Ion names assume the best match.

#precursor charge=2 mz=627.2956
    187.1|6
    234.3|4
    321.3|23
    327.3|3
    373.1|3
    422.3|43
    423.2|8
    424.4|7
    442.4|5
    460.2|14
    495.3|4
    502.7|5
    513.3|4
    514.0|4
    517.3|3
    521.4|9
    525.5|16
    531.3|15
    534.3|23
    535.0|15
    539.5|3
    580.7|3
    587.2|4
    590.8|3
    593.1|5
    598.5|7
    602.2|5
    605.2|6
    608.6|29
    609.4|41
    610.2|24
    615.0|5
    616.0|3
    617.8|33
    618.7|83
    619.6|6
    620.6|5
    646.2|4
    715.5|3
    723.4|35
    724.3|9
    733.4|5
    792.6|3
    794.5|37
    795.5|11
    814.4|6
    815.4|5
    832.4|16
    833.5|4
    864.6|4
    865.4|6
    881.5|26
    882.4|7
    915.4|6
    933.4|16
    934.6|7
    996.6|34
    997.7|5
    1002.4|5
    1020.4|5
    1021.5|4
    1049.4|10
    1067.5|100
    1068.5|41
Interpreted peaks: {"234.3": "y2+", "321.3": "y3+", "422.3": "y4+", "521.4": "y5+", "608.6": "y6+", "723.4": "y7+", "794.5": "y8+", "881.5": "y9+", "996.6": "y10+", "1067.5": "y11+", "534.3": "y11++", "187.1": "b2+", "460.2": "b5+", "531.3": "b6+", "646.2": "b7+", "733.4": "b8+", "832.4": "b9+", "933.4": "b10+", "1020.4": "b11+", "1049.4": "y11-H2O+", "525.5": "y11-H2O++", "442.4": "b5-H2O+", "513.3": "b6-H2O+", "715.5": "b8-H2O+", "814.4": "b9-H2O+", "915.4": "b10-H2O+", "1002.4": "b11-H2O+", "618.7": "precursor-H2O++", "423.2": "y4+ isotope", "724.3": "y7+ isotope", "795.5": "y8+ isotope", "833.5": "b9+ isotope", "882.4": "y9+ isotope", "934.6": "b10+ isotope", "997.7": "y10+ isotope", "1068.5": "y11+ isotope"}
Proposed sequence: SVADSADSVTSSK
Chance of being right: 99%
Chemical formula: C49H84N14O24; Monoisotopic mass: 1252.5783 Da; Error: -1.3 ppm; Share of listed intensity explained: 75%; Source protein: Multidrug resistance efflux pump (SAMN02745229_00977, A0A1M5WAN8); Location: 574-586; Observed mass: 1252.577 Da

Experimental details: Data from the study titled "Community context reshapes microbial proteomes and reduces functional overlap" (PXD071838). The peptides result from digestion with trypsin. For these spectra the fragmentation method was CID. MS2 resolution: low (0.5 m/z tolerance).